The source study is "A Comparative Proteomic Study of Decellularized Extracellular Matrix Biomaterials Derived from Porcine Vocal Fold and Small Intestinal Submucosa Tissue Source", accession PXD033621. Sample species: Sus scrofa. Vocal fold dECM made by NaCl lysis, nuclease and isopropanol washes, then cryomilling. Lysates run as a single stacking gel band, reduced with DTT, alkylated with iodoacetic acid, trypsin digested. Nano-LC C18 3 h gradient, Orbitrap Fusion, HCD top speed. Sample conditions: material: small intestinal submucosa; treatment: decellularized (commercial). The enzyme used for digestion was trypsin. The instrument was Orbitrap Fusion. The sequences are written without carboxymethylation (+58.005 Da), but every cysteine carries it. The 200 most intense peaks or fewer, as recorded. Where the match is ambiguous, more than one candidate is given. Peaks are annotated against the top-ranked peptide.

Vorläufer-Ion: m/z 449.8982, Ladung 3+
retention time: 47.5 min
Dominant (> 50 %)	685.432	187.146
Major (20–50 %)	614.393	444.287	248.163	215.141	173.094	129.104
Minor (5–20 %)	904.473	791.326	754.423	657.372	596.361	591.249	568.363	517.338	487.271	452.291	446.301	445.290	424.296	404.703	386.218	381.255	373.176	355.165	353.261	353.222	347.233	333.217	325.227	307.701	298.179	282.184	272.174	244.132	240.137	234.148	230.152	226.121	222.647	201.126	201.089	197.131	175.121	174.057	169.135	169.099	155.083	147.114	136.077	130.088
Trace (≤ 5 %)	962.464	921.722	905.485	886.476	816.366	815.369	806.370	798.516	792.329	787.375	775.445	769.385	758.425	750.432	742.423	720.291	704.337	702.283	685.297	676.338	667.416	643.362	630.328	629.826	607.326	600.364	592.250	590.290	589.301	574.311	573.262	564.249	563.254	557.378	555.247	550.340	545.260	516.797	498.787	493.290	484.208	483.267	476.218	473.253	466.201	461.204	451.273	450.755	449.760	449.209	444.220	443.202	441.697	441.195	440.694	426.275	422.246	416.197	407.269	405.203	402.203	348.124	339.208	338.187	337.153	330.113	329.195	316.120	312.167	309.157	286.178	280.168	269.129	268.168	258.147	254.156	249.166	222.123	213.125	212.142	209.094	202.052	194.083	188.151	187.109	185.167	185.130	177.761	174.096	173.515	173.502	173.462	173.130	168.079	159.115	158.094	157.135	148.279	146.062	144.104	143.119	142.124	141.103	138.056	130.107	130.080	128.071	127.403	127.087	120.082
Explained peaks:
m/z 147.114: y1 +K
m/z 248.163: y2 +T
m/z 347.233: y3 +V
m/z 444.287: y4 +P
m/z 222.647: y4++
m/z 775.445: y6 +W[Dioxidation]L
m/z 516.797: y8++ +KE
m/z 574.311: y9++ +D
m/z 201.089: b2 +AE
m/z 316.120: b3 +D
m/z 573.262: b5 +KE
m/z 791.326: b6 +W[Dioxidation]
m/z 129.104: y1-H2O
m/z 130.088: y1-NH3
m/z 230.152: y2-H2O
m/z 426.275: y4-H2O
m/z 886.476: y7-H2O
m/z 629.826: y10-H2O++
m/z 555.247: b5-H2O
m/z 173.094: a2
m/z 545.260: a5
m/z 280.168: PVT-H2O internal
m/z 298.179: PVT internal
m/z 355.165: EDK-H2O internal
m/z 373.176: EDK internal
m/z 476.218: KEW[Dioxidation] internal
m/z 589.301: KEW[Dioxidation]L internal
m/z 591.249: DKEW[Dioxidation] internal
m/z 130.107: y1-H2O 13C
m/z 249.166: y2 13C
m/z 445.290: y4 13C
m/z 592.250: DKEW[Dioxidation] internal 13C
m/z 630.328: y10-H2O++ 13C
m/z 792.329: b6 13C
Sequences that fit: {"AEDKEW[Dioxidation]LPVTK": "90%"}
Modifications: dioxidation on W6
Intensity explained: 30%
Protein: Small ribosomal subunit protein uS5 (RPS2, A0A8D0NC99)
Neutral mass: 1346.673 Da
Order taken from the database: A1-E2, K4-E5